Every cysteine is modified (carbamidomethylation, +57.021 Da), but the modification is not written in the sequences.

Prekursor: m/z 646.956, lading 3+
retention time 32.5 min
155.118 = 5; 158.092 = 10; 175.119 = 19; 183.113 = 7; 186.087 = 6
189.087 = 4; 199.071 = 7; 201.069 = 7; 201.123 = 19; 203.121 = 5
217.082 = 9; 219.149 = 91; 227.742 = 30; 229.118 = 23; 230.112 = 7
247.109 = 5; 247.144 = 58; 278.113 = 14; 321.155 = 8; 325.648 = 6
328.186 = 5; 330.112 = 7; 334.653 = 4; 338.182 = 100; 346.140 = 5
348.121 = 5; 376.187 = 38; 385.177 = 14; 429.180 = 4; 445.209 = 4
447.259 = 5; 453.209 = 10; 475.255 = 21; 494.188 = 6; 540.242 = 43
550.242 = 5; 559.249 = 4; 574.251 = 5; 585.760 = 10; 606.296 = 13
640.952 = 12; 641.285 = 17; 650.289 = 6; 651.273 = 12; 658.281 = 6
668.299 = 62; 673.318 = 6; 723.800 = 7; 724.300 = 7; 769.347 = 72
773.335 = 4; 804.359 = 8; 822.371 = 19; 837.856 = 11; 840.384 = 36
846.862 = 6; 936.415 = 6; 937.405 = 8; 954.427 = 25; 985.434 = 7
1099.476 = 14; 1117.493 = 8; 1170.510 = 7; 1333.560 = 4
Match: FVEVMSEYNATQSDYR
Reliability: 99%
Mods: none; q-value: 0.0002; Observed mass: 1937.846 Da
Peak identities:
158.092	y1-NH3
175.119	y1
186.087	int(NA)
189.087	int(SE-CO)
199.071	int(SE-H2O)
201.123	int(VE-CO)
217.082	int(SE)
219.149	a2
229.118	int(VE)
230.112	int(TQ)
247.144	b2
278.113	int(YN)
321.155	y2-NH3
325.648	y5-H2O++
328.186	int(VEV)
330.112	int(MSE-H2O)
334.653	y5++
338.182	y2
348.121	int(MSE)
376.187	b3
385.177	y6++
447.259	a4
453.209	y3
475.255	b4
494.188	int(SEYN)
540.242	y4
550.242	y9-H2O++
559.249	y9++
606.296	b5
640.952	prec-H2O+++
641.285	prec-NH3+++
650.289	y5-H2O
651.273	y5-NH3
658.281	y11-H2O++
668.299	y5
723.800	y12-H2O++
724.300	y12-NH3++
769.347	y6
773.335	y13-H2O++
804.359	b7-H2O
822.371	b7
837.856	y14-H2O++
840.384	y7
846.862	y14++
936.415	y8-H2O
937.405	y8-NH3
954.427	y8
985.434	b8
1099.476	b9
1117.493	y9
1170.510	b10
1333.560	y11

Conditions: Digested with trypsin. Precursors were fragmented using HCD.